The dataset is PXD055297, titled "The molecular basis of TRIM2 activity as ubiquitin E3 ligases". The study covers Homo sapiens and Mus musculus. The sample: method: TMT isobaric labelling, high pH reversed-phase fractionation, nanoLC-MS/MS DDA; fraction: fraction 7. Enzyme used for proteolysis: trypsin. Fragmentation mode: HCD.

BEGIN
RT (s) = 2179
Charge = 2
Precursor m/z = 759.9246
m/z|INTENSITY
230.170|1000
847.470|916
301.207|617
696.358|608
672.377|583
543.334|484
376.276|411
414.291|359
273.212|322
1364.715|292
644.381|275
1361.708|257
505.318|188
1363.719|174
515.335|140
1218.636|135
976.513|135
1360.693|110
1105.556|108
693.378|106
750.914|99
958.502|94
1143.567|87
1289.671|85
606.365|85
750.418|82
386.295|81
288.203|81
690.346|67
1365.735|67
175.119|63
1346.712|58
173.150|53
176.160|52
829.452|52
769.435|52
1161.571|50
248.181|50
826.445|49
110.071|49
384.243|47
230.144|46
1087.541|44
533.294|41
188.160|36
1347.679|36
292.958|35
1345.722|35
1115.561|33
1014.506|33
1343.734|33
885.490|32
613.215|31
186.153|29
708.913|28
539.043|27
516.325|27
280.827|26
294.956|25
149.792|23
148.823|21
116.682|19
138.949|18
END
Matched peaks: 230.170 (whole tag), 847.470 (y6), 301.207 (b1), 672.377 (b4), 543.334 (b3), 376.276 (y1), 414.291 (b2), 273.212 (a1), 644.381 (a4), 505.318 (y2), 515.335 (a3), 1218.636 (y9), 976.513 (y7), 1105.556 (y8), 750.914 (precursor-18^2+), 958.502 (y7-18), 1143.567 (b9), 606.365 (y3), 750.418 (y5), 386.295 (a2), 769.435 (b5), 826.445 (b6), 1087.541 (y8-18)
First choice: (+229.16)-ALEEPGSTEK(+229.16) (prob. 0.99)
Molecular formula: C60[13C]8H113N13[15N]2O23 | Calculated mass: 1517.8343 Da | Precursor error: +0.2 ppm | Cleavages seen: 9 of 9 | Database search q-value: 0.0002 | Species: Mus musculus | Residues whose order the peaks leave open: none